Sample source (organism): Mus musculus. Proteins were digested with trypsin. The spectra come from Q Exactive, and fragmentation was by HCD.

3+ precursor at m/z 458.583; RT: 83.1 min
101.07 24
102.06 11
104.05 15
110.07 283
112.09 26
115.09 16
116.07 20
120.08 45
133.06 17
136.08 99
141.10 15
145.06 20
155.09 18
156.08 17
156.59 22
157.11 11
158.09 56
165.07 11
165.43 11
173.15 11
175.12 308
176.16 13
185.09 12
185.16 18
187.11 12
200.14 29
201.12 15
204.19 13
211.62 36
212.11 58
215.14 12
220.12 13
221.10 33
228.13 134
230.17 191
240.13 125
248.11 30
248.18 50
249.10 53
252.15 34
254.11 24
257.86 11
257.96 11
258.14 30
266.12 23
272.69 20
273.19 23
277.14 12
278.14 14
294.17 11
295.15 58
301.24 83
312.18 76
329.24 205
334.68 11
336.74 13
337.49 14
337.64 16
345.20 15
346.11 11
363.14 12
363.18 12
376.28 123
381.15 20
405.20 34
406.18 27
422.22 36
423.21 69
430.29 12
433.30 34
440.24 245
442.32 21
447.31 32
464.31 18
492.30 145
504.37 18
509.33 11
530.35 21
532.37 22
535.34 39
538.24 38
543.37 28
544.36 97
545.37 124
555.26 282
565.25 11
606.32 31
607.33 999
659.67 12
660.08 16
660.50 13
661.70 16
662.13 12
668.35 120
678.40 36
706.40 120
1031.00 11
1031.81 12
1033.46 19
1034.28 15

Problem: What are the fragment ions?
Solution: 175.12 = y1, 312.18 = y2, 156.59 = y2++, 440.24 = y3, 555.26 = y4, 278.14 = y4++, 668.35 = y5, 334.68 = y5++, 329.24 = b1, 492.30 = b2, 607.33 = b3, 706.40 = b4, 157.11 = y1-H2O, 158.09 = y1-NH3, 294.17 = y2-H2O, 295.15 = y2-NH3, 422.22 = y3-H2O, 423.21 = y3-NH3, 212.11 = y3-NH3++, 538.24 = y4-NH3, 301.24 = a1, 464.31 = a2, 678.40 = a4, 266.12 = internal QH, 381.15 = internal DQH, 101.07 = immonium Q, 110.07 = immonium H, 112.09 = immonium R-NH3, 136.08 = immonium Y, 230.17 = tag ion

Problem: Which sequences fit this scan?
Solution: [+229.1629]-VYDVLDQHR (very high)

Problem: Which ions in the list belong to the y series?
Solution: y1, y2, y3, y4 and y5.

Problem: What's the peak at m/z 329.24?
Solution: What appears at m/z 329.24 is b1, namely the first residue (V), charge 1+.

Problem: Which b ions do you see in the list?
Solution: b1, b2, b3 and b4.